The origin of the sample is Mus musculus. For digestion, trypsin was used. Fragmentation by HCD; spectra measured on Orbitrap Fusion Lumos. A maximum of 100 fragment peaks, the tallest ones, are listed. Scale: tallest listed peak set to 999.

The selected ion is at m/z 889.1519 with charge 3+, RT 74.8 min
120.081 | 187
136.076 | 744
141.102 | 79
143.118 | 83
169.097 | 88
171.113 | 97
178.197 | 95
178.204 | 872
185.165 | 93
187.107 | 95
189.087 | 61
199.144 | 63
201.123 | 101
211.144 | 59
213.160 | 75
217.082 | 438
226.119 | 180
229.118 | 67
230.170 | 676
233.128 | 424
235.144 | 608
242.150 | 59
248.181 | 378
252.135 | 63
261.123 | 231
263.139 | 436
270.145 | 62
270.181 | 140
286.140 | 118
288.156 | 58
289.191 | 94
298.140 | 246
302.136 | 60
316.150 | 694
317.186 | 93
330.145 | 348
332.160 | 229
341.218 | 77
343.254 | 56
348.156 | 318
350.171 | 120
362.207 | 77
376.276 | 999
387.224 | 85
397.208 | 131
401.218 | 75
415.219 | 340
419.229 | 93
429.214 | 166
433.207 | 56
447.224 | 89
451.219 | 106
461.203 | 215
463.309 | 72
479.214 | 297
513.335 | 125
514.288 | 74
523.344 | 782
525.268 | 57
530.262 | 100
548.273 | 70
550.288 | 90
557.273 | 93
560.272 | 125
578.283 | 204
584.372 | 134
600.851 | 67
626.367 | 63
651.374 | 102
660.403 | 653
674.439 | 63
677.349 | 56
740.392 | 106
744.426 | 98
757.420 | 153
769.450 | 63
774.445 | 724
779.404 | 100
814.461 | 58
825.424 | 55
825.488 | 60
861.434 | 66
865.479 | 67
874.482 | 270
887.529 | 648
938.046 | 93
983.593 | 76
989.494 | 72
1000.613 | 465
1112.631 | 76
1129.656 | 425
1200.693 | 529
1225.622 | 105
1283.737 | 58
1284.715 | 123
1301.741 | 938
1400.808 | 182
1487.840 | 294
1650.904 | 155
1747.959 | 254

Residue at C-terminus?
It is lysine (K).

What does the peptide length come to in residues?
A total of 22 residues.

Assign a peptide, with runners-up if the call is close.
{"YVSEVVIGAPYSVTAELLNHFK(tmt)": 0.99}

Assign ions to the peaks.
[(120.081, "Imm-F"), (136.076, "Imm-Y"), (141.102, "internal AP-CO"), (143.118, "internal IG-CO"), (169.097, "internal AP"), (171.113, "internal IG"), (185.165, "internal VI-CO"), (187.107, "internal VS"), (189.087, "internal SE-CO"), (199.144, "internal VV"), (201.123, "internal VT"), (213.160, "internal VI"), (217.082, "internal SE"), (226.119, "internal GAP"), (229.118, "internal EV"), (230.170, "whole tag"), (233.128, "internal PY-CO"), (235.144, "a2+"), (242.150, "internal IGA"), (261.123, "internal PY"), (263.139, "b2+"), (270.145, "internal SVT-H2O"), (270.181, "internal VIG"), (288.156, "internal SVT"), (298.140, "internal VSE-H2O"), (302.136, "internal TAE"), (316.150, "internal VSE"), (330.145, "internal PYS-H2O"), (332.160, "b3-H2O+"), (341.218, "internal LLN"), (348.156, "internal PYS"), (350.171, "b3+"), (376.276, "y1+"), (415.219, "internal VSEV"), (447.224, "internal PYSV"), (451.219, "a4+"), (461.203, "b4-H2O+"), (479.214, "b4+"), (523.344, "y2+"), (548.273, "internal PYSVT"), (550.288, "a5+"), (560.272, "b5-H2O+"), (578.283, "b5+"), (600.851, "y8++"), (651.374, "y9++"), (660.403, "y3+"), (677.349, "b6+"), (744.426, "y11++"), (757.420, "y4-NH3+"), (774.445, "y4+"), (865.479, "y13-H2O++"), (874.482, "y13++"), (887.529, "y5+"), (983.593, "y6-NH3+"), (1000.613, "y6+"), (1112.631, "y7-NH3+"), (1129.656, "y7+"), (1200.693, "y8+"), (1283.737, "y9-H2O+"), (1284.715, "y9-NH3+"), (1301.741, "y9+"), (1400.808, "y10+"), (1487.840, "y11+"), (1650.904, "y12+"), (1747.959, "y13+")]